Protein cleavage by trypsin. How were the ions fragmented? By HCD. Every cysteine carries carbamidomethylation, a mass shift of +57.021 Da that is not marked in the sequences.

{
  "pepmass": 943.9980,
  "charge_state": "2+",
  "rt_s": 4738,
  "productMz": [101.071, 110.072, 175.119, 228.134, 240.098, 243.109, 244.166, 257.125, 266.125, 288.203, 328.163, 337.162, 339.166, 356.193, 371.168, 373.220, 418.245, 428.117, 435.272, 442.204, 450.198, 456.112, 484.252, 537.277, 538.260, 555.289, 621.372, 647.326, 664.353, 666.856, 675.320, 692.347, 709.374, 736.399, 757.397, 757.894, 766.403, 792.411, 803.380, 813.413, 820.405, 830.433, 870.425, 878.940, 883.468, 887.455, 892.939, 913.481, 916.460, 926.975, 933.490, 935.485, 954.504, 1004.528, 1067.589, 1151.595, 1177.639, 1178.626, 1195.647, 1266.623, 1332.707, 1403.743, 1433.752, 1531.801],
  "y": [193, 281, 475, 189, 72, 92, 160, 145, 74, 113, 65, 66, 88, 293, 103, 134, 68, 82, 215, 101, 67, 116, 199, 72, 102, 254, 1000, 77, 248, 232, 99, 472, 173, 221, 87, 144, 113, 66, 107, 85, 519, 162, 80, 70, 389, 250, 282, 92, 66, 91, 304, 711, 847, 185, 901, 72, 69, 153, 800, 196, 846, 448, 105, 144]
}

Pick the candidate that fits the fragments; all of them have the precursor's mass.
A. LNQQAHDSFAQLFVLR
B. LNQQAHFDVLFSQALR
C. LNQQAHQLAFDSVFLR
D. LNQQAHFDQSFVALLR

C, i.e. LNQQAHQLAFDSVFLR. Matched b and y fragment ions: 15 for A, 15 for B, 26 for C and 15 for D.

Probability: 0.99
Marked peaks:
imm(Q) 101.071
imm(H) 110.072
y1+ 175.119
b2+ 228.134
internal NQ 243.109
internal QQ 257.125
internal HQ 266.125
y2+ 288.203
internal QQA 328.163
internal QAH 337.162
b3-NH3+ 339.166
b3+ 356.193
internal NQQ 371.168
y3-NH3+ 418.245
y3+ 435.272
internal NQQA 442.204
b4+ 484.252
b5-H2O+ 537.277
b5-NH3+ 538.260
b5+ 555.289
y5+ 621.372
a6+ 664.353
y11++ 666.856
b6-NH3+ 675.320
b6+ 692.347
y6+ 736.399
y13-H2O++ 757.397
y13-NH3++ 757.894
y13++ 766.403
a7+ 792.411
b7-NH3+ 803.380
b7+ 820.405
y14++ 830.433
y15-NH3++ 878.940
y7+ 883.468
y15++ 887.455
b8-NH3+ 916.460
b8+ 933.490
parent-NH3++ 935.485
y8+ 954.504
b9+ 1004.528
y9+ 1067.589
b10+ 1151.595
y10-H2O+ 1177.639
y10-NH3+ 1178.626
y10+ 1195.647
b11+ 1266.623
y11+ 1332.707
y12+ 1403.743
y13+ 1531.801